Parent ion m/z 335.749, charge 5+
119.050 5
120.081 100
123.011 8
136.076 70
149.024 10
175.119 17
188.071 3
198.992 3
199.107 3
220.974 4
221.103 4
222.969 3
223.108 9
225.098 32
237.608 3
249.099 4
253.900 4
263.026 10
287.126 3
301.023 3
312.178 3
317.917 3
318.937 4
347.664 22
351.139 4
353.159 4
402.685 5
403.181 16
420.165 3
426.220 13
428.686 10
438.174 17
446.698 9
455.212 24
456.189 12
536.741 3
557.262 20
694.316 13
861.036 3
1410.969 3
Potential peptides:
1. FSHSGSYSQHMNHR (0.99)
Calculated monoisotopic mass: 1673.7117 Da
Share of listed intensity explained: 71%
Stretches of unproven order: F1-S6, S8-Q9
Peak identities: y(1) = 175.119, y(2) = 312.178, y(3) = 426.220, y(4) = 557.262, y(5) = 694.316, y(5)^2 = 347.664, y(7)^2 = 455.212, y(8)^2 = 536.741, y(6)-NH3^2 = 403.181, y(7)-NH3^2 = 446.698, internal SH = 225.098, internal SQH = 353.159, imm F = 120.081, imm Y = 136.076

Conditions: The sample under study is from Homo sapiens. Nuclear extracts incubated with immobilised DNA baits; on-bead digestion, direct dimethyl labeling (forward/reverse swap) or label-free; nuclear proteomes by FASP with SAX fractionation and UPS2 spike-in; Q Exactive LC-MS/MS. Digestion: trypsin. Fragmentation was done with HCD.